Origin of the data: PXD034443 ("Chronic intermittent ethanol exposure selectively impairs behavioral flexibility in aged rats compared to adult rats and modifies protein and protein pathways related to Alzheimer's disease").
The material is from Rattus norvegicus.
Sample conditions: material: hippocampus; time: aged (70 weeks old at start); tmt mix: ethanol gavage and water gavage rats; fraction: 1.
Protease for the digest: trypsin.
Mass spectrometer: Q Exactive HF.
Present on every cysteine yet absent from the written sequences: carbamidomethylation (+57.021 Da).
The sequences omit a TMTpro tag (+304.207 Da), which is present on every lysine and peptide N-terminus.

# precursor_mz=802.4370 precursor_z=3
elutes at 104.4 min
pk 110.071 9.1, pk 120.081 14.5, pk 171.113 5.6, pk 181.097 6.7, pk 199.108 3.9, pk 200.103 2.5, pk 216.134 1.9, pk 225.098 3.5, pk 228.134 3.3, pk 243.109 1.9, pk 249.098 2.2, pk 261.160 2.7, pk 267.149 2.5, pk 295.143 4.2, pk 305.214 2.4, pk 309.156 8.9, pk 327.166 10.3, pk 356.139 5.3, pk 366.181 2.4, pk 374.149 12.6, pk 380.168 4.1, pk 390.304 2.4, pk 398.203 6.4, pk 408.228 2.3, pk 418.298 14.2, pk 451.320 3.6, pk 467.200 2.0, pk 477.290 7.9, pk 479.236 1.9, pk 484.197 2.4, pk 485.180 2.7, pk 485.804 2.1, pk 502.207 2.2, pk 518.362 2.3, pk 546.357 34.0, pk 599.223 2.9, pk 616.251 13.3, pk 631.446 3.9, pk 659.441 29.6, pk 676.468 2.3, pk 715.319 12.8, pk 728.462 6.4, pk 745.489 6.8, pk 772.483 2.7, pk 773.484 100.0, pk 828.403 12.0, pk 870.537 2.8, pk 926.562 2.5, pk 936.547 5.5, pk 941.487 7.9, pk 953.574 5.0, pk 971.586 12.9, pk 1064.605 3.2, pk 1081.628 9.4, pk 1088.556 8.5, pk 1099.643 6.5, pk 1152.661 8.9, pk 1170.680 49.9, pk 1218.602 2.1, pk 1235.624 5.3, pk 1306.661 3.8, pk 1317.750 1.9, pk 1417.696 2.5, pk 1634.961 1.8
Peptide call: LQLNPTQAFFLLVNQHSM
Confidence: 0.99
Calculated monoisotopic mass: 2404.2898 Da | Precursor mass error: -0.3 ppm | Backbone bonds with an ion: 15 of 17 | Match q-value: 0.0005 | Taxon: Rattus norvegicus | Observed mass: 2404.289 Da | Order not fixed by the main ion series: H16-M18
Ion assignments: 773.48: b4 | 1170.68: b8 | 546.36: b2 | 659.44: b3 | 120.08: immonium F | 418.30: b1 | 616.25: y5 | 971.59: b6 | 715.32: y6 | 374.15: y3 | 828.40: y7 | 327.17: PTQ internal | 1081.63: b7-H2O | 110.07: immonium H | 309.16: PTQ-H2O internal | 1152.66: b8-H2O | 1088.56: y9 | 941.49: y8 | 745.49: a4 | 181.10: PT-H2O internal | 1099.64: b7 | 398.20: PTQA internal | 171.11: PT-CO internal | 356.14: y3-H2O | 1235.62: y10 | 953.57: b6-H2O | 295.14: FF internal | 380.17: NQH internal | 199.11: PT internal | 631.45: a3 | 1306.66: y11 | 225.10: HS internal | 228.13: LN internal | 599.22: y5-NH3 | 870.54: b5 | 485.18: y4-NH3 | 261.16: FL internal | 1417.70: y12-NH3 | 267.15: FF-CO internal | 200.10: QA internal | 484.20: y4-H2O | 390.30: a1 | 366.18: AFF internal | 305.21: tag ion | 518.36: a2 | 408.23: FFL internal | 502.21: y4 | 1218.60: y10-NH3 | 467.20: NQHS internal | 479.24: VNQH internal | 1317.75: b9 | 243.11: NQ internal